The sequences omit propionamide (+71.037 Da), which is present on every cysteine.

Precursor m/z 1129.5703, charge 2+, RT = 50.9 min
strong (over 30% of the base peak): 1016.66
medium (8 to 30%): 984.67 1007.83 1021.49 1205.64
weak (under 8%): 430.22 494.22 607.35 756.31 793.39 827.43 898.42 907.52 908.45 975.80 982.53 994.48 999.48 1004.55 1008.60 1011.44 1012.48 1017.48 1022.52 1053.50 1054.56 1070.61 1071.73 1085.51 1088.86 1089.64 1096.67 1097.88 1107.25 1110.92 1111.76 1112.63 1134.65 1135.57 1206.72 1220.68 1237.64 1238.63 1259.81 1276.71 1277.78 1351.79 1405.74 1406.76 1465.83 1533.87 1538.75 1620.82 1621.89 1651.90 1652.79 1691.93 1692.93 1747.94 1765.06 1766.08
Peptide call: IIPNEASQEAALNNGEISLM(ox)K [secure, 99%]
Chemical formula: C95H160N26O35S | Calculated monoisotopic mass: 2257.1260 Da | Precursor error: +0.0 ppm | Intensity explained: 74% | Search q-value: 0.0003 | Protein: ABC-type transport system, oligopeptide-family solute-binding protein (appA, Q183A6) | Residues: 233-253 | Organism: Clostridioides difficile | Residues the ladder does not order: P3-A6, S7-Q8, A11-L12, G15-E16, S18-K21
Fragment matches: 1016.66 is y19++; 1007.83 is y19-H2O++; 1021.49 is y9; 1205.64 is y11; 1237.64 is b12; 1276.71 is y12; 1053.50 is b10; 1405.74 is y13; 1620.82 is y15; 494.22 is y4; 1765.06 is b17; 907.52 is y8; 1022.52 is y9 M+1; 1206.72 is y11 M+1; 1238.63 is b12 M+1; 1766.08 is b17 M+1; 982.53 is b9; 607.35 is y5; 793.39 is y7; 1621.89 is y15 M+1; 1351.79 is b13; 1277.78 is y12 M+1; 1651.90 is b16; 1406.76 is y13 M+1; 1652.79 is b16 M+1; 1054.56 is b10 M+1; 908.45 is y8 M+1

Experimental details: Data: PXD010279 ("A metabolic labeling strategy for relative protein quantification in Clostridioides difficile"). Taxonomy: Clostridioides difficile 630. The sample: strain: 630Δerm; material: cells; extract: cytosolic protein fraction; medium: brain heart infusion (BHI) complex medium; time: late exponential phase; internal standard: 15N-labelled cells grown on 15N-CDCM. The digestion used trypsin. Instrument and fragmentation method: LTQ Orbitrap Velos, CID. Fragment tolerance: 0.5 m/z.